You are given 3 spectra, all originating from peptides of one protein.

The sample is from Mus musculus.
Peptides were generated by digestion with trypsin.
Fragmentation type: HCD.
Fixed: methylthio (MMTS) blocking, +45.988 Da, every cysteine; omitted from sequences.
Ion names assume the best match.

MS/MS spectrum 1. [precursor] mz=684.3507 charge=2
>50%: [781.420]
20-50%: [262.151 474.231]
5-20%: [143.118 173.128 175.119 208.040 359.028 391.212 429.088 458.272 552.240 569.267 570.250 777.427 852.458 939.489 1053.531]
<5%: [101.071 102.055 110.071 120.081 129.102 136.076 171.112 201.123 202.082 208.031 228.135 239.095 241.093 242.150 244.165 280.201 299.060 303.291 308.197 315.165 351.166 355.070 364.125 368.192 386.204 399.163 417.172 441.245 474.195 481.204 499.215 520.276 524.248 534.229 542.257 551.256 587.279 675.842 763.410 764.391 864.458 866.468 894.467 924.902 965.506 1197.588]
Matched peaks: 175.12 y1 +R, 262.15 y2 +S, 474.23 y4 +PD, 781.42 y7 +PPI, 391.21 y7++, 852.46 y8 +A, 939.49 y9 +S, 1053.53 y10 +N, 1197.59 y12 +GS, 171.11 b2 +GL, 228.14 b3 +G, 315.17 b4 +S, 587.28 b7 +NSA, 894.47 b10 +PPI, 763.41 y7-H2O, 764.39 y7-NH3, 499.22 b6-NH3, 569.27 b7-H2O, 570.25 b7-NH3, 143.12 a2, 866.47 a10, 675.84 prec-NH3++, 202.08 internal SN, 308.20 internal PPI, 520.28 internal PPIPD
Suggested sequence: GLGSNSAPPIPDSR
Posterior probability: 99%

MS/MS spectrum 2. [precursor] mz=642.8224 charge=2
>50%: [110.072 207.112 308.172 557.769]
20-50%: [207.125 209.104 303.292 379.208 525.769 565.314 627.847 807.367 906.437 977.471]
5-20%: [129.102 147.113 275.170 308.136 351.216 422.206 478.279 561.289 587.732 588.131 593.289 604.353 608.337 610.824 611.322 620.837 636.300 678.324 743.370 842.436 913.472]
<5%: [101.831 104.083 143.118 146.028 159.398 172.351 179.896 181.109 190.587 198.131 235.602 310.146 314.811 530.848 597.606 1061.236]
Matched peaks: 147.11 y1 +K, 275.17 y2 +Q, 422.21 y3 +M[+15.9949], 678.32 y5 +QQ, 807.37 y6 +E, 906.44 y7 +V, 977.47 y8 +A, 557.77 y9++ +H, 593.29 y10++ +A, 308.17 b3 +VAH, 379.21 b4 +A, 478.28 b5 +V, 129.10 y1-H2O, 743.37 y6-CH4SO, 842.44 y7-CH4SO, 913.47 y8-CH4SO, 525.77 y9-CH4SO++, 561.29 y10-CH4SO++, 143.12 a2, 351.22 a4, 610.82 prec-CH4SO++, 181.11 internal AH-CO, 209.10 internal AH, 110.07 imm H
Suggested sequence: VAHAVEQQM[+15.9949]QK
Posterior probability: 99%

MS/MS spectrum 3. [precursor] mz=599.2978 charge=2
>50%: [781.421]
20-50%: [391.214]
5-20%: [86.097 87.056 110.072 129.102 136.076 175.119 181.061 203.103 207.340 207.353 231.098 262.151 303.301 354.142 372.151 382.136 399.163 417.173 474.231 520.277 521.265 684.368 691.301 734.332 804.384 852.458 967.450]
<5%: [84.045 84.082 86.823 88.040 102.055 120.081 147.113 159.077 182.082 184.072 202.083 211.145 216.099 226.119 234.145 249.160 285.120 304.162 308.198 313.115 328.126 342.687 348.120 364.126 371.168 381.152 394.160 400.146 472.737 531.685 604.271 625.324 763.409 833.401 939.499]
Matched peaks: 175.12 y1 +R, 262.15 y2 +S, 474.23 y4 +PD, 684.37 y6 +PI, 342.69 y6++, 781.42 y7 +P, 391.21 y7++, 852.46 y8 +A, 417.17 b5, 763.41 y7-H2O, 328.13 b4-H2O, 399.16 b5-H2O, 400.15 b5-NH3, 804.38 b9-NH3, 159.08 internal SA, 184.07 internal SN-H2O, 202.08 internal SN, 211.15 internal PI, 308.20 internal PPI, 520.28 internal PPIPD, 86.10 imm L/I, 87.06 imm N, 88.04 imm D
Suggested sequence: GSNSAPPIPDSR
Posterior probability: 99%

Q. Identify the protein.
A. Calcium homeostasis endoplasmic reticulum protein (Cherp, Q8CGZ0).

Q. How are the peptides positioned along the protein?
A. VAHAVEQQMQK (135-145), GLGSNSAPPIPDSR (834-847), GSNSAPPIPDSR (836-847).

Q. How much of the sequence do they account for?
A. Coverage: 25 of 936 residues, 3%.